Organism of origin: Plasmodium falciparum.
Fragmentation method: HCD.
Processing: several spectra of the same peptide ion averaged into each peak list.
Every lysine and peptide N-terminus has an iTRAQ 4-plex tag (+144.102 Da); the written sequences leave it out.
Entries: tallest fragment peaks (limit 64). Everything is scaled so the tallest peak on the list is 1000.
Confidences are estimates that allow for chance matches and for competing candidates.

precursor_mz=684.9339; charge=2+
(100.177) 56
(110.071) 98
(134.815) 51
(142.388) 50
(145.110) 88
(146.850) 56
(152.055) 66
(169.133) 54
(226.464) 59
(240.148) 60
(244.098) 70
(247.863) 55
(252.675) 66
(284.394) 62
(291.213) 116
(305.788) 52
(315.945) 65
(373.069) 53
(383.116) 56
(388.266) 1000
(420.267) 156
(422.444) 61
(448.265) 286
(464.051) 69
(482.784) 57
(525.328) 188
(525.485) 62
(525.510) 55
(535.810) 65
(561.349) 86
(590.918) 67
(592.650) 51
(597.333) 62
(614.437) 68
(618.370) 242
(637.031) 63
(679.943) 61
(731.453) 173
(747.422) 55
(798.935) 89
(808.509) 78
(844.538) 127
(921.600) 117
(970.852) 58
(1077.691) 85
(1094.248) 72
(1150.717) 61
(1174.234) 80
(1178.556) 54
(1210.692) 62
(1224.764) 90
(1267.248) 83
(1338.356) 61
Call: FGVLGIIHPK (confidence 0.99)
Modified residues: only the fixed ones
Monoisotopic mass: 1367.8533 Da
Bonds covered: 8 of 9
Order not fixed by the main ion series: G2-V3
What each peak is: {"y2": 388.27, "b3": 448.27, "b5": 618.37, "y3": 525.33, "b6": 731.45, "a3": 420.27, "b7": 844.54, "y7": 921.60, "y1": 291.21, "immonium H": 110.07, "tag ion": 145.11, "b4": 561.35, "y9": 1077.69, "y6": 808.51}